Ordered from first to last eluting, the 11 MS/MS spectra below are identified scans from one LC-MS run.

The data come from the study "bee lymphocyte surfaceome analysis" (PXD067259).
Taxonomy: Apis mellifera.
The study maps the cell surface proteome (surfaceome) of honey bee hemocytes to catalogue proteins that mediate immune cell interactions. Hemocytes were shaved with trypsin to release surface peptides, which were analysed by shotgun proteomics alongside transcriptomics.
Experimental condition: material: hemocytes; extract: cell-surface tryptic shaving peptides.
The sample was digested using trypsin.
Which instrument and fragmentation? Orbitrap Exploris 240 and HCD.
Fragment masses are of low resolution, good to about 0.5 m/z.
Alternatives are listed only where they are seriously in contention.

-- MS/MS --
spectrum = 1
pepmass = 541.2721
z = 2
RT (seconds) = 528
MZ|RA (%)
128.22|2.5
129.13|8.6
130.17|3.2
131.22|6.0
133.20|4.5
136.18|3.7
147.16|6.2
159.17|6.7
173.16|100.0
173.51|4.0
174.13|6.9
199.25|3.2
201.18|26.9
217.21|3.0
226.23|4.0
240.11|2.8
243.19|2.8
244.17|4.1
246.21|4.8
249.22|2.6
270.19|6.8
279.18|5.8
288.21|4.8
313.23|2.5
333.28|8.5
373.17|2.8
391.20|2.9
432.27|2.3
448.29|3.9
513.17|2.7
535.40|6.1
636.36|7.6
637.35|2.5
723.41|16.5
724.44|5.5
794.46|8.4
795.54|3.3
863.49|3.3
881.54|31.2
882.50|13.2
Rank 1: SLSASTSDSVK
Estimated confidence: secure
Calculated monoisotopic mass: 1080.5299 Da; Share of listed intensity explained: 77%; Order not fixed by the main ion series: S1-L2
Fragment assignments: {"y1": 147.16, "y2": 246.21, "y3": 333.28, "y4": 448.29, "y5": 535.40, "y6": 636.36, "y7": 723.41, "y8": 794.46, "y9": 881.54, "b2": 201.18, "b3": 288.21, "y1-H2O": 129.13, "y9-H2O": 863.49, "b3-H2O": 270.19, "a2": 173.16, "y6 iso1": 637.35, "y7 iso1": 724.44, "y8 iso1": 795.54, "y9 iso1": 882.50}

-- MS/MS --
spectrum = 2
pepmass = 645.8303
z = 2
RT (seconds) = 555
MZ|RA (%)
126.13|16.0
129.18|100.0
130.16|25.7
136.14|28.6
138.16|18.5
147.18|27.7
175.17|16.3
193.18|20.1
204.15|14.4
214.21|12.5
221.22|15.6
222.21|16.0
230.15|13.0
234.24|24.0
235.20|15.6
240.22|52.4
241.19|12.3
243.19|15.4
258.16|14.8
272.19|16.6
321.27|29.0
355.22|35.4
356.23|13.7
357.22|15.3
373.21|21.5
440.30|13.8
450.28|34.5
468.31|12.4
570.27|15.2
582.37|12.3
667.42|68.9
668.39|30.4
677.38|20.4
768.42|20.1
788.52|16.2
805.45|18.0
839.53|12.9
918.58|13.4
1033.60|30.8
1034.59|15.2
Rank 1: EKDIQNIESSK
Estimated confidence: secure
Calculated monoisotopic mass: 1289.6463 Da; Share of listed intensity explained: 50%; Order not fixed by the main ion series: E1-K2, N6-I7
Fragment assignments: {"y1": 147.18, "y2": 234.24, "y3": 321.27, "y4": 450.28, "y6": 677.38, "y7": 805.45, "y8": 918.58, "y9": 1033.60, "b2": 258.16, "b3": 373.21, "y1-H2O": 129.18, "b2-H2O": 240.22, "b3-H2O": 355.22, "b4-H2O": 468.31, "a2": 230.15, "y9 iso1": 1034.59}

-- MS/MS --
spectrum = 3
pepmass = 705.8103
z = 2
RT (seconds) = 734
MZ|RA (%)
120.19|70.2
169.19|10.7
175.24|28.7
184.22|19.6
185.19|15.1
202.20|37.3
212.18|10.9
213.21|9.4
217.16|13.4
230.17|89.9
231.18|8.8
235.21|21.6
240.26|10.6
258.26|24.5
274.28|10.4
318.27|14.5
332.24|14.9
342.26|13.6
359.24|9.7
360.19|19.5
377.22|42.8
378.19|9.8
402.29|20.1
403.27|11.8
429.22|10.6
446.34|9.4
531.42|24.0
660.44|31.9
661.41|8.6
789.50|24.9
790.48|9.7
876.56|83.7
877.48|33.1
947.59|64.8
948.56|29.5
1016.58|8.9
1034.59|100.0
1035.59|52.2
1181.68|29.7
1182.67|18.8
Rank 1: NDFSASEEEQVR
Estimated confidence: secure
Calculated monoisotopic mass: 1409.6059 Da; Share of listed intensity explained: 82%; Order not fixed by the main ion series: N1-D2
Fragment assignments: {"y1": 175.24, "y2": 274.28, "y3": 402.29, "y4": 531.42, "y5": 660.44, "y6": 789.50, "y7": 876.56, "y8": 947.59, "y9": 1034.59, "y10": 1181.68, "b2": 230.17, "b3": 377.22, "y9-H2O": 1016.58, "b2-H2O": 212.18, "b3-H2O": 359.24, "b3-NH3": 360.19, "b4-H2O": 446.34, "a2": 202.20, "immonium F": 120.19, "b3 iso1": 378.19, "y5 iso1": 661.41, "y6 iso1": 790.48, "y7 iso1": 877.48, "y8 iso1": 948.56, "y9 iso1": 1035.59, "y10 iso1": 1182.67}

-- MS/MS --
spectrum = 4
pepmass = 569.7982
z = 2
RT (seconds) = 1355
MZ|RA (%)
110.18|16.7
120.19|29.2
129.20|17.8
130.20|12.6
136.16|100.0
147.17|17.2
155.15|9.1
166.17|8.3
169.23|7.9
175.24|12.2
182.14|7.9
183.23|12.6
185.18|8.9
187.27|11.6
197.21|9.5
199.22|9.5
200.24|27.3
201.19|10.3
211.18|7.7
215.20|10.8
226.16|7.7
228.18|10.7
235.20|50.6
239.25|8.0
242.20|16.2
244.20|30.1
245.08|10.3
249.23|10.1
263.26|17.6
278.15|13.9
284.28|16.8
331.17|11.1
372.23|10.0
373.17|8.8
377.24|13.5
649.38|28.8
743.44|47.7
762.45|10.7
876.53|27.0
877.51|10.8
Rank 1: VYNIGFNSPK
Estimated confidence: secure
Calculated monoisotopic mass: 1137.5819 Da; Share of listed intensity explained: 51%; Order not fixed by the main ion series: V1-Y2, G5-N7
Fragment assignments: {"y1": 147.17, "y2": 244.20, "y3": 331.17, "y6": 649.38, "y7": 762.45, "y8": 876.53, "b2": 263.26, "b3": 377.24, "y1-H2O": 129.20, "y2-H2O": 226.16, "a2": 235.20, "immonium F": 120.19, "immonium Y": 136.16}

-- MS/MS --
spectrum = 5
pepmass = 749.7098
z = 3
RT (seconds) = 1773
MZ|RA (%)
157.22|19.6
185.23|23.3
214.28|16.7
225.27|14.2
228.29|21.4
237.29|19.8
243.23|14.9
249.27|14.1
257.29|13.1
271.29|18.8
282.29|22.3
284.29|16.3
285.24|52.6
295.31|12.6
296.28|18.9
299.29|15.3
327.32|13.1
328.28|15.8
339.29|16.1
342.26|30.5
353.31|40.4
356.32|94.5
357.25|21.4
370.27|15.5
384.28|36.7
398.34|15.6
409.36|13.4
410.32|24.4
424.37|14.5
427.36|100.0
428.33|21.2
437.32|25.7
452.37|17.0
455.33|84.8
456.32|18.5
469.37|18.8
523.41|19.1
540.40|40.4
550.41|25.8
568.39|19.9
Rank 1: VHLDIQVGEHAIDYSNTAHK
Estimated confidence: probable
Calculated monoisotopic mass: 2246.1080 Da; Share of listed intensity explained: 2%; Order not fixed by the main ion series: V1-A18, H19-K20
Fragment assignments: {"y2": 284.29}

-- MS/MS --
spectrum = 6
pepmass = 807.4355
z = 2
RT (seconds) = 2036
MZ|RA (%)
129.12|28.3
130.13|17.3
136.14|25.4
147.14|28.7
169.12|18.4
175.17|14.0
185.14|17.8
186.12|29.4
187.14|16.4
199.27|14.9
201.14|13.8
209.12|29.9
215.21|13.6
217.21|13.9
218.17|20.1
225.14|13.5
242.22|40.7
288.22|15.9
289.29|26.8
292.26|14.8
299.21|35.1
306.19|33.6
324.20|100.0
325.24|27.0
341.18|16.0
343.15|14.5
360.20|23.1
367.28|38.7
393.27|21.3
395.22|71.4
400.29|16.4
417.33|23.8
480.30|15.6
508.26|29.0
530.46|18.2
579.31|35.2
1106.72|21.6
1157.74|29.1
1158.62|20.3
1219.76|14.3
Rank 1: GEHALAYQTLLQAAK
Estimated confidence: secure
Calculated monoisotopic mass: 1612.8573 Da; Share of listed intensity explained: 59%; Order not fixed by the main ion series: G1-E2, Y7-L10
Fragment assignments: {"y1": 147.14, "y2": 218.17, "y3": 289.29, "y4": 417.33, "y5": 530.46, "y10": 1106.72, "y11": 1219.76, "b2": 187.14, "b3": 324.20, "b4": 395.22, "b5": 508.26, "b6": 579.31, "y1-H2O": 129.12, "y2-NH3": 201.14, "y4-NH3": 400.29, "b2-H2O": 169.12, "b3-H2O": 306.19, "a4": 367.28, "a5": 480.30, "immonium Y": 136.14}

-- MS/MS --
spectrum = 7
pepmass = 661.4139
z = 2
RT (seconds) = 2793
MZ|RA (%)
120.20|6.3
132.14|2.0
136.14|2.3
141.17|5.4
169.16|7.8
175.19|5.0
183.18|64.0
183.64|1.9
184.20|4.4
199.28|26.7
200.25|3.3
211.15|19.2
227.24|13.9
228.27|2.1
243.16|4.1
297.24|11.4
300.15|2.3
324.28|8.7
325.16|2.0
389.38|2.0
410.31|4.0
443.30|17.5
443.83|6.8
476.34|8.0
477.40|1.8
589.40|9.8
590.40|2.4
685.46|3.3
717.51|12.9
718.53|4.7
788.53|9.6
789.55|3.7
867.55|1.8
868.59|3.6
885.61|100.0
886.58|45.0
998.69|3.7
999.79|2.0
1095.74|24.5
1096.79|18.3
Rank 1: LLPIPAQLSTLR
Estimated confidence: secure
Calculated monoisotopic mass: 1320.8129 Da; Share of listed intensity explained: 68%; Order not fixed by the main ion series: T10-L11
Fragment assignments: {"y1": 175.19, "y3": 389.38, "y4": 476.34, "y5": 589.40, "y6": 717.51, "y7": 788.53, "y8": 885.61, "y8++": 443.30, "y9": 998.69, "y10": 1095.74, "b2": 227.24, "b3": 324.28, "y8-H2O": 867.55, "y8-NH3": 868.59, "a2": 199.28, "y4 iso1": 477.40, "y5 iso1": 590.40, "y6 iso1": 718.53, "y7 iso1": 789.55, "y8 iso1": 886.58, "y9 iso1": 999.79, "y10 iso1": 1096.79}

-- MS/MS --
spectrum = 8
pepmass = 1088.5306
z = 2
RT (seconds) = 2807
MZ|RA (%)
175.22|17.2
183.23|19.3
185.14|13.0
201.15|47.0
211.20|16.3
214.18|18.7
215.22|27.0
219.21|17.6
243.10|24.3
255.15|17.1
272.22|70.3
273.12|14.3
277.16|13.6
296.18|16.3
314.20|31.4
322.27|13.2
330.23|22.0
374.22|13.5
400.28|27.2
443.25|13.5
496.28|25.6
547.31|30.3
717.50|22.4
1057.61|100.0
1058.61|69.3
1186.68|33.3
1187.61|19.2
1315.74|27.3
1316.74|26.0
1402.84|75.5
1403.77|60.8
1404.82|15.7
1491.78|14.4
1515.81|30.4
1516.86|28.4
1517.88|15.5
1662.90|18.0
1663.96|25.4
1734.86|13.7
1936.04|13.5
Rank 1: ELAEAFLSEEPNEAVFGAPR
Estimated confidence: secure
Calculated monoisotopic mass: 2175.0484 Da; Share of listed intensity explained: 73%; Order not fixed by the main ion series: E1-L2, P11-E13, A14-V15, G17-A18
Fragment assignments: {"y1": 175.22, "y2": 272.22, "y4": 400.28, "y5": 547.31, "y7": 717.50, "y10": 1057.61, "y11": 1186.68, "y12": 1315.74, "y13": 1402.84, "y14": 1515.81, "y15": 1662.90, "b2": 243.10, "b3": 314.20, "b4": 443.25, "y2-NH3": 255.15, "b3-H2O": 296.18, "b5-H2O": 496.28, "a2": 215.22, "y10 iso1": 1058.61, "y11 iso1": 1187.61, "y12 iso1": 1316.74, "y13 iso1": 1403.77, "y14 iso1": 1516.86}

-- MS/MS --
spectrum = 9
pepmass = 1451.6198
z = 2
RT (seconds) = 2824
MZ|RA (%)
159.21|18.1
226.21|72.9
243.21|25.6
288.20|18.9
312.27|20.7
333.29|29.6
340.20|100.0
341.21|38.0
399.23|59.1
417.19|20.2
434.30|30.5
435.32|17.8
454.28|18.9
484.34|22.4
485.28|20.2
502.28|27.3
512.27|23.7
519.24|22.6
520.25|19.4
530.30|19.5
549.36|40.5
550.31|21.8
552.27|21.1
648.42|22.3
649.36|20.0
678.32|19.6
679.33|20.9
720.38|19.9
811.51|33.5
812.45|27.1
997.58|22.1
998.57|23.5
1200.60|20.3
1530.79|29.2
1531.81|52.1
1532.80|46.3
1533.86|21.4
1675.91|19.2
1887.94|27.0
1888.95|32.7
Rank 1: EGDDLFPQNPDGSPSFSDADYVDTWK
Estimated confidence: probable
Calculated monoisotopic mass: 2901.2253 Da; Share of listed intensity explained: 41%; Order not fixed by the main ion series: E1-D4, F6-S13, P14-D18, A19-D20, W25-K26
Fragment assignments: {"y2": 333.29, "y3": 434.30, "y4": 549.36, "y5": 648.42, "y6": 811.51, "y8": 997.58, "y13": 1530.79, "b4": 417.19, "b5": 530.30, "b4-H2O": 399.23, "b5-H2O": 512.27, "b9-H2O": 998.57, "b18-H2O": 1887.94, "a5": 502.28, "a11": 1200.60, "immonium W": 159.21, "b18-H2O iso1": 1888.95}

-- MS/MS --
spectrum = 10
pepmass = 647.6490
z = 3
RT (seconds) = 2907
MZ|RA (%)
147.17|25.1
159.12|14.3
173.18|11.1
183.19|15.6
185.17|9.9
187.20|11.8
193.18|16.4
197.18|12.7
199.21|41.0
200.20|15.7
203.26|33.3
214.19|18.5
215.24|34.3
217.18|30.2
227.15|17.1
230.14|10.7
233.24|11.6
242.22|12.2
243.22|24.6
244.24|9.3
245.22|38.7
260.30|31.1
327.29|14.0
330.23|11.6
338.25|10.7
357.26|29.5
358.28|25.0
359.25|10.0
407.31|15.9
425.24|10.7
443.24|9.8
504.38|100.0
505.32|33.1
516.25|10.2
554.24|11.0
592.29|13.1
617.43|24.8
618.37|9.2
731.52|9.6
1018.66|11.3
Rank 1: ELLSEMGYDGDNIPFIK
Estimated confidence: secure
Calculated monoisotopic mass: 1939.9237 Da; Share of listed intensity explained: 46%; Order not fixed by the main ion series: E1-L2, L3-S4, E5-Y8, D9-D11
Fragment assignments: {"y1": 147.17, "y2": 260.30, "y3": 407.31, "y4": 504.38, "y5": 617.43, "y6": 731.52, "y9": 1018.66, "b2": 243.22, "b4": 443.24, "y2-H2O": 242.22, "b3-H2O": 338.25, "b4-H2O": 425.24, "b5-H2O": 554.24, "a2": 215.24, "y4 iso1": 505.32, "y5 iso1": 618.37}

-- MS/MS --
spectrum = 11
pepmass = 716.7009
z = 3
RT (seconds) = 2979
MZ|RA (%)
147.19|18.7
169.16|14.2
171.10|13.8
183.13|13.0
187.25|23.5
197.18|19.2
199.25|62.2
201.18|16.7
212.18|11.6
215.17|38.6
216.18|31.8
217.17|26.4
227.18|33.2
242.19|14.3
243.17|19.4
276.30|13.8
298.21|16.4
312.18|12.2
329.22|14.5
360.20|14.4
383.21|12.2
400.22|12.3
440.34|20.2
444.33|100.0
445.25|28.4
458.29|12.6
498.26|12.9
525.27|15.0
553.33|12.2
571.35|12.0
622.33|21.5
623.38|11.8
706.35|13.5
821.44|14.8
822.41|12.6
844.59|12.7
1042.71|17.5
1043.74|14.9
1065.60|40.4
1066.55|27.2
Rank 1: EISQIAVTLQPFDFDPAEK
Estimated confidence: secure
Calculated monoisotopic mass: 2147.0787 Da; Share of listed intensity explained: 47%; Order not fixed by the main ion series: E1-I2, S3-Q4, A6-Q10, P11-F12, F14-D15, P16-A17
Fragment assignments: {"y1": 147.19, "y2": 276.30, "y4": 444.33, "y6": 706.35, "y7": 821.44, "y9": 1065.60, "b2": 243.17, "b4": 458.29, "b5": 571.35, "y3-H2O": 329.22, "b3-H2O": 312.18, "b4-H2O": 440.34, "b5-H2O": 553.33, "a2": 215.17, "y4 iso1": 445.25, "y9 iso1": 1066.55}